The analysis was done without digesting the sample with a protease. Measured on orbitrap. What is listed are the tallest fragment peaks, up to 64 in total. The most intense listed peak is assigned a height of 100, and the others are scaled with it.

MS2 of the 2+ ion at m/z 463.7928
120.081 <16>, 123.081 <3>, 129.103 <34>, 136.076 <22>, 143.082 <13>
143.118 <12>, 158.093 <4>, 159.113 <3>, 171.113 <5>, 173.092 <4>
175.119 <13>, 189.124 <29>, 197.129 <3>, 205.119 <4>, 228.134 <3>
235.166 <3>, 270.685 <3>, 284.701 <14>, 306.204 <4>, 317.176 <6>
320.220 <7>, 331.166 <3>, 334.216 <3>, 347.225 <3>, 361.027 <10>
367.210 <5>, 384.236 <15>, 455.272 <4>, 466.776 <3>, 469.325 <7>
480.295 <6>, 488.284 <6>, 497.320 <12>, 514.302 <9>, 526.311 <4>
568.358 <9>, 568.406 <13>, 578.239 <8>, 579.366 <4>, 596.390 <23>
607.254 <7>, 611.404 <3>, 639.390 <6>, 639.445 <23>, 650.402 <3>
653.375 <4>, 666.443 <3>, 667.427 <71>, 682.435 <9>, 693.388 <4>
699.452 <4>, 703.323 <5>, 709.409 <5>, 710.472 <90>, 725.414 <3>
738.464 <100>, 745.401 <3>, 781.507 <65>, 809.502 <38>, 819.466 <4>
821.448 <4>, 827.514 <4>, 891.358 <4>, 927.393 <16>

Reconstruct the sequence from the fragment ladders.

The precursor at m/z 463.7928 with charge 2+ has a neutral mass of 925.571 Da.

y ions in order from the C-terminus, measured from water plus a proton (19.018):
y2 189.124: +170.106 = possibly A + V, or G + L/I
y 699.452: +510.328 = a stretch that the mass alone does not identify
y 827.514: +128.062 = Q
Last y ion to MH+: 99.06 = V

Starting from a proton (1.007), the b series reads from the N-terminus:
b2 228.134: +227.127 = possibly A + R, or L/I + N, or Q + V
b3 384.236: +156.102 = R
b4 497.320: +113.084 = L/I
b5 596.390: +99.070 = V
b6 667.427: +71.037 = A
b7 738.464: +71.037 = A
b8 809.502: +71.038 = A
Interval from the last b ion to the full peptide (MH+ less H2O): 99.07 = V

Peptide matched to the spectrum: VQRLVAAAV, computed mass 925.571 Da. The ladders do not distinguish L from I.

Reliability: confident
Fragment matches: 738.464 -> b7+, 710.472 -> a7+, 667.427 -> b6+, 781.507 -> a8+, 809.502 -> b8+, 189.124 -> y2+, 596.390 -> b5+, 384.236 -> b3+, 143.082 -> internal AA, 497.320 -> b4+, 469.325 -> a4+, 480.295 -> b4-NH3+, 367.210 -> b3-NH3+, 171.113 -> y2-H2O+, 827.514 -> y8+, 579.366 -> b5-NH3+, 699.452 -> y7+, 228.134 -> b2+, 650.402 -> b6-NH3+, 334.216 -> b6++